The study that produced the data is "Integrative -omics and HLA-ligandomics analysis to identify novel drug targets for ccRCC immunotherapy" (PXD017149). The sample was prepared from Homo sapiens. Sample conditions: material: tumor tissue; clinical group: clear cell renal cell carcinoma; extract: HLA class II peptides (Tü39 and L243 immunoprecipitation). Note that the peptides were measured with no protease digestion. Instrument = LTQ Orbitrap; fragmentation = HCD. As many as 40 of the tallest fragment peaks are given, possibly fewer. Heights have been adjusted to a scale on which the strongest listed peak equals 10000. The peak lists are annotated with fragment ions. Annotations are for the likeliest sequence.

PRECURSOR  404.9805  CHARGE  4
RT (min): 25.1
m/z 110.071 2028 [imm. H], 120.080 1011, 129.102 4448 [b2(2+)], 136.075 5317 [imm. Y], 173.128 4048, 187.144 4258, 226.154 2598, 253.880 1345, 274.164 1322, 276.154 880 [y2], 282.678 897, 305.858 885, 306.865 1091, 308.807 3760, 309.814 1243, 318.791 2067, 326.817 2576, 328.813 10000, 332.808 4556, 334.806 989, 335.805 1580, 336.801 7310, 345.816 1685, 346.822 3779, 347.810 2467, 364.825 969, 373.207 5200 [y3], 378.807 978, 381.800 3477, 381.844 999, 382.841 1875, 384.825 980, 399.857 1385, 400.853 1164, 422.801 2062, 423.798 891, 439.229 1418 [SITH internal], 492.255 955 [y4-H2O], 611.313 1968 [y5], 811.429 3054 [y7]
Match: KKATYTISITHPKE [90%]
Mods: none
Chemical formula: C73H121N19O22
Matched intensity: 25%
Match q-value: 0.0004
Protein match: Glutamyl aminopeptidase (ENPEP, Q07075)
Protein positions: 239-252
Neutral mass: 1615.893 Da
Order not fixed by the main ion series: A3-I7, S8-I9, T10-H11, K13-E14